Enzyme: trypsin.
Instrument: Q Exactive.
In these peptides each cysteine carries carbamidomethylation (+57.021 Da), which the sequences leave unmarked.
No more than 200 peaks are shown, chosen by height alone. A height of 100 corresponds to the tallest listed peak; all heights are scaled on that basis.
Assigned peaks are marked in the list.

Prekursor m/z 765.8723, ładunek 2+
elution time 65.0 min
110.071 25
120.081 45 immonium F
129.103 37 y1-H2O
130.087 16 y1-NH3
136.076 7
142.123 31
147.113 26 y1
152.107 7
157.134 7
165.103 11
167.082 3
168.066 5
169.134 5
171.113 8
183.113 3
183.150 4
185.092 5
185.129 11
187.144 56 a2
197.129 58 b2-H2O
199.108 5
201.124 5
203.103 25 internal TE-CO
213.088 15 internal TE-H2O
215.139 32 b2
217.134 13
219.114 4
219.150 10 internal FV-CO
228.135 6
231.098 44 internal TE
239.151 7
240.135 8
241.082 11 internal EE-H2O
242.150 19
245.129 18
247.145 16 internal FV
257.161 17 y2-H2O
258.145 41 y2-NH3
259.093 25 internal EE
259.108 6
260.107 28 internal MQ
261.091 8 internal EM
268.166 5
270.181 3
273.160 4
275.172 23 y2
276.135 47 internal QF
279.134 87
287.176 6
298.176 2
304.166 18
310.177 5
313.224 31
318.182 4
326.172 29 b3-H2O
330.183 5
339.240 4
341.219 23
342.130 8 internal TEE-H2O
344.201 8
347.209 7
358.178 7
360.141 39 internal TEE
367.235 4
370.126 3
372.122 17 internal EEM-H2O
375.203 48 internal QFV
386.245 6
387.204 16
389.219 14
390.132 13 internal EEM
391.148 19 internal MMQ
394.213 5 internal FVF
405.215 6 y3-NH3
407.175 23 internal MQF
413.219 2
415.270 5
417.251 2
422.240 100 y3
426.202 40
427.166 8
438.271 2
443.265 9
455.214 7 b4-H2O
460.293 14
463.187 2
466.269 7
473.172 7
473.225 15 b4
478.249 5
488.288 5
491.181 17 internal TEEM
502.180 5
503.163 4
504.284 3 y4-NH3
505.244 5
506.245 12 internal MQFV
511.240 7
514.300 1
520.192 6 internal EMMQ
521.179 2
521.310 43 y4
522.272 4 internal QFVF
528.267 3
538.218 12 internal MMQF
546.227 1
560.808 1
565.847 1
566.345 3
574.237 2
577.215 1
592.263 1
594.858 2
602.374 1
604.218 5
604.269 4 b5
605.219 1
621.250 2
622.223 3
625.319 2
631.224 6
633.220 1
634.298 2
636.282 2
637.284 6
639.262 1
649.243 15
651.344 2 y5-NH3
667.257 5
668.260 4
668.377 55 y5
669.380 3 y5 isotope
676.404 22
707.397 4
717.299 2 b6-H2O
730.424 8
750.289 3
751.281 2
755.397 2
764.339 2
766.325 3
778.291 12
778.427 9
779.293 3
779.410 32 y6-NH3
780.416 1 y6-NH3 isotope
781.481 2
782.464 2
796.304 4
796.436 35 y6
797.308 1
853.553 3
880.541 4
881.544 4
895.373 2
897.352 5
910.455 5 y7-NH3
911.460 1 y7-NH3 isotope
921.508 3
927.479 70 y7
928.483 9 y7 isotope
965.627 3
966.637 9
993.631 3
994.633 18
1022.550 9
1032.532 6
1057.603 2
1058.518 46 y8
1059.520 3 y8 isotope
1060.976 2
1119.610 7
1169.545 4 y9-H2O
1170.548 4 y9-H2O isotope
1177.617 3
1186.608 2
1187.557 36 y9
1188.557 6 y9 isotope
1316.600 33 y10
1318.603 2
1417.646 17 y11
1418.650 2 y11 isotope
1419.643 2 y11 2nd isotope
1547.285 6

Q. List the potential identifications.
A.
- ITEEMMQFVFQK, 0.99
Apparently also in the isolation window: KINVFQPTEEKPFVLGLPTGSTPLGVYK [z=4] - y2 310.177, y4 466.269, y6 676.404, b6 730.424, y9 921.508, y10 1022.550, y11 1119.610, b10 1186.608